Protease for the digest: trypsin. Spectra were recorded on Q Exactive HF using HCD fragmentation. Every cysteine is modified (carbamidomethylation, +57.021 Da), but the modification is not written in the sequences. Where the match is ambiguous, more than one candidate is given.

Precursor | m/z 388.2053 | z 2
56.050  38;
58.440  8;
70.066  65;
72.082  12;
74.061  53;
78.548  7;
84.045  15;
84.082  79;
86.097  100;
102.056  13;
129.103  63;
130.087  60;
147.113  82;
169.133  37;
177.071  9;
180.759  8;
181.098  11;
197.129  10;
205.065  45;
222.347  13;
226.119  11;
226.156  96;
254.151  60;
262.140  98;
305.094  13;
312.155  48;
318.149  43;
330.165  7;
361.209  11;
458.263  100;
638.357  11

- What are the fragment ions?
  147.113 is y1, 262.140 is y2, 361.209 is y3, 458.263 is y4, 205.065 is b2, 318.149 is b3, 129.103 is y1-H2O, 130.087 is y1-NH3, 254.151 is b3-CH4SO, 177.071 is a2, 169.133 is internal PV-CO, 197.129 is internal PV, 312.155 is internal PVD, 70.066 is P immonium, 72.082 is V immonium, 84.082 is K-NH3 immonium, 86.097 is L/I immonium

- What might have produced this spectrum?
  M[Oxidation]GLPVDK (99%)

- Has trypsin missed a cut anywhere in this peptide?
  No missed sites.